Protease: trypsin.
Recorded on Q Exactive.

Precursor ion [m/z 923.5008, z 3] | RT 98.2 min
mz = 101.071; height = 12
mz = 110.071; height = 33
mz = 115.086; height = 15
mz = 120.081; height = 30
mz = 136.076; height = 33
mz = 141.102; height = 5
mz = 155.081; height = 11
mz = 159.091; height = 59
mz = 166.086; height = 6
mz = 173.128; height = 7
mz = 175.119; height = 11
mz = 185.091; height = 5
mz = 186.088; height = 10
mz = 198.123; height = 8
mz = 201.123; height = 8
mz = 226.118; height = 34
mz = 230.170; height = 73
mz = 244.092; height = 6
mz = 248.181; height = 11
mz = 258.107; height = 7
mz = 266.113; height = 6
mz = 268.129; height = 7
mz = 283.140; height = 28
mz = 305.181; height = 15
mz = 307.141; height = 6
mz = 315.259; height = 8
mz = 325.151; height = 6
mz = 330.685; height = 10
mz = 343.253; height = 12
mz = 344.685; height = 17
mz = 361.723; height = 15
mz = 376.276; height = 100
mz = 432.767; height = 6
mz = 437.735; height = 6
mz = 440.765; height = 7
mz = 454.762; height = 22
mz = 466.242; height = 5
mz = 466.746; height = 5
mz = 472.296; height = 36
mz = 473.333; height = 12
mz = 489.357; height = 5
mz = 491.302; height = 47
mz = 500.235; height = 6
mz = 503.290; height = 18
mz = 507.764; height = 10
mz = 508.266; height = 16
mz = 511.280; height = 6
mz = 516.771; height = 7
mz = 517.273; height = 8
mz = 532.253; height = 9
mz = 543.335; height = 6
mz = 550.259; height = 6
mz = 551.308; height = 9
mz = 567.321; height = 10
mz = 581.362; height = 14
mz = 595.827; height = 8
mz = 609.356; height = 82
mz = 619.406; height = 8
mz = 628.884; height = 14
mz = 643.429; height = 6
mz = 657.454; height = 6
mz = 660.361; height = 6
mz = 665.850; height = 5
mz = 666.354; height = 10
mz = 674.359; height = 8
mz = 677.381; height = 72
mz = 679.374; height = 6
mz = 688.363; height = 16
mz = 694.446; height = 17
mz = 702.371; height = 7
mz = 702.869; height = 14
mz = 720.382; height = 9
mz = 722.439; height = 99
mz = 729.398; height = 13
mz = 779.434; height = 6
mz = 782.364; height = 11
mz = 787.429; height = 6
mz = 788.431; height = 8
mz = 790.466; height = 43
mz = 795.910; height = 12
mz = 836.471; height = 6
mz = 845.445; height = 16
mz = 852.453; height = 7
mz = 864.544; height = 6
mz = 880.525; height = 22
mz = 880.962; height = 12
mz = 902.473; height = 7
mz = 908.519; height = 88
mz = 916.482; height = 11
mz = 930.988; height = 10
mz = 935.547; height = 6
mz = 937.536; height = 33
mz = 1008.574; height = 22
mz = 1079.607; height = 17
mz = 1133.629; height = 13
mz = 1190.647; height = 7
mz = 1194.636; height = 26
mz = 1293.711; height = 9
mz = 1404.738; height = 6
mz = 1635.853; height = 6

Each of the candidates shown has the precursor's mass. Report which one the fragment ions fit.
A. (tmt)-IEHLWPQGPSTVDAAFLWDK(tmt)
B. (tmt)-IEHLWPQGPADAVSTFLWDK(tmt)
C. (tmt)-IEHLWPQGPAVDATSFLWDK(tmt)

Candidate A: (tmt)-IEHLWPQGPSTVDAAFLWDK(tmt). The counts of b and y ions that match are 27 for A, 21 for B and 22 for C.

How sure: secure
Fragment ions: imm. Q 101.071; imm. H 110.071; imm. F 120.081; int. GP 155.081; imm. W 159.091; int. TV-CO 173.128; int. PS 185.091; int. QG 186.088; int. PQ-CO 198.123; int. TV 201.123; int. PQ 226.118; tag ion 230.170; int. DAA 258.107; int. PQG 283.140; b3++ 305.181; a1 315.259; y3-NH3++ 330.685; b1 343.253; b4++ 361.723; y1 376.276; b5++ 454.762; b2 472.296; y2 491.302; int. PSTVD 500.235; b6++ 503.290; b7++ 567.321; a3 581.362; b8++ 595.827; b3 609.356; y3-NH3 660.361; y3 677.381; a4 694.446; b4 722.439; y4 790.466; b13++ 845.445; a5 880.525; b14++ 880.962; b5 908.519; b15++ 916.482; y15++ 930.988; y5 937.536; y6 1008.574; y7 1079.607; b7 1133.629; b8 1190.647; y8 1194.636; y9 1293.711; y13 1635.853